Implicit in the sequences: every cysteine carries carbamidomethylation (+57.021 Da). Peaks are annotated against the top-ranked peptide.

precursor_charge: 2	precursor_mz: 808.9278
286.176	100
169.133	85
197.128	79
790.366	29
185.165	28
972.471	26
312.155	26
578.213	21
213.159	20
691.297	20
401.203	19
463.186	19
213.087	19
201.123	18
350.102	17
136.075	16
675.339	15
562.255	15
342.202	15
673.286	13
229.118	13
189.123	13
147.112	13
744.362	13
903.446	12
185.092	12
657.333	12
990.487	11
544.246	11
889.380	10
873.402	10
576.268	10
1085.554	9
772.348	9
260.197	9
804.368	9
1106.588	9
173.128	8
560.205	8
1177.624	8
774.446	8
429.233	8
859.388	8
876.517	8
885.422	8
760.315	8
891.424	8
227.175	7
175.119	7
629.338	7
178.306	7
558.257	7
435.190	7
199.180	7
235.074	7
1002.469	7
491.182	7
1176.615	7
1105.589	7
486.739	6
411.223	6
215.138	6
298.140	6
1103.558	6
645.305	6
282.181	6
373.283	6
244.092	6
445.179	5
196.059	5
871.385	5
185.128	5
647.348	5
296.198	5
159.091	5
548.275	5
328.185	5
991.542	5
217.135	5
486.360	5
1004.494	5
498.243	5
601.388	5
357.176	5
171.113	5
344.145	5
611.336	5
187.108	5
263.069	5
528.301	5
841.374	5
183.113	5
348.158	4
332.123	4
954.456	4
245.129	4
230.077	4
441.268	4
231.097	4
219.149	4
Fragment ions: 189.123 [y2 +VA], 286.176 [y3 +P], 401.203 [y4 +D], 213.159 [b2 +VL], 562.255 [b5 +SM[Oxidation]D], 675.339 [b6 +I], 790.366 [b7 +D], 903.446 [b8 +L], 990.487 [b9 +S], 1103.558 [b10 +L], 171.113 [y2-H2O], 282.181 [b3-H2O], 544.246 [b5-H2O], 611.336 [b6-CH4SO], 657.333 [b6-H2O], 772.348 [b7-H2O], 972.471 [b9-H2O], 1085.554 [b10-H2O], 185.165 [a2], 312.155 [DPV internal], 342.202 [IDL internal], 344.145 [DID internal], 348.158 [LSM[Oxidation] internal], 350.102 [SM[Oxidation]D internal], 429.233 [IDLS internal], 463.186 [LSM[Oxidation]D internal], 491.182 [M[Oxidation]DID internal]
Top hit: VLSM[Oxidation]DIDLSLLDPVA
Est. probability: 99%
Calculated mass: 1615.8379 Da
Precursor mass error: +2.0 ppm
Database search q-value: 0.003
Neutral mass: 1615.841 Da
Specificity: one end was not made by the enzyme
Stretches of unproven order: V1-L2, S3-D5, V14-A15

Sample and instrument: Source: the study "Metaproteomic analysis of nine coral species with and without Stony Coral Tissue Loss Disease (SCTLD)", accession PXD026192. Sample details: organism: Meandrina meandrites; material: coral nubbin (tissue with skeleton). The peptides result from digestion with trypsin. Acquisition was done on Orbitrap Fusion Lumos.